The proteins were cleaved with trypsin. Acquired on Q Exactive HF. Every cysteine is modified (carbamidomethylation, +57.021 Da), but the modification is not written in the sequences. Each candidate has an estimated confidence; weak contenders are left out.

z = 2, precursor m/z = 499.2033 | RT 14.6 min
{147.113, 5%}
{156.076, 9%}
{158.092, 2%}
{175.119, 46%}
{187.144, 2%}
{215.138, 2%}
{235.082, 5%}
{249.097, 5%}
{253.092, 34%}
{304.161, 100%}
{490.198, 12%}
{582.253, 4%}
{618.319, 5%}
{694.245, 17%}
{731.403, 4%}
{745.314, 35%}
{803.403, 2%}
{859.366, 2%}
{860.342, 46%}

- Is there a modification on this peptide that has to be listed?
  Yes, as follows: deamidation on N2.

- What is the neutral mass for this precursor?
  996.392 Da, found by subtracting 1.00728 from the m/z and multiplying the difference by 2.

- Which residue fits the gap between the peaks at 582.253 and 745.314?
  Difference 163.061, in line with tyrosine (Y) (residue mass 163.063).

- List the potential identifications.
  HN[+0.9840]YYDER (prob. 99%)

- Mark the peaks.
  y2 = 304.161 | y1 = 175.119 | y6 = 860.342 | y5 = 745.314 | b2 = 253.092 | b5 = 694.245 | p-18^2 = 490.198 | b2-18 = 235.082 | y4 = 582.253 | y1-17 = 158.092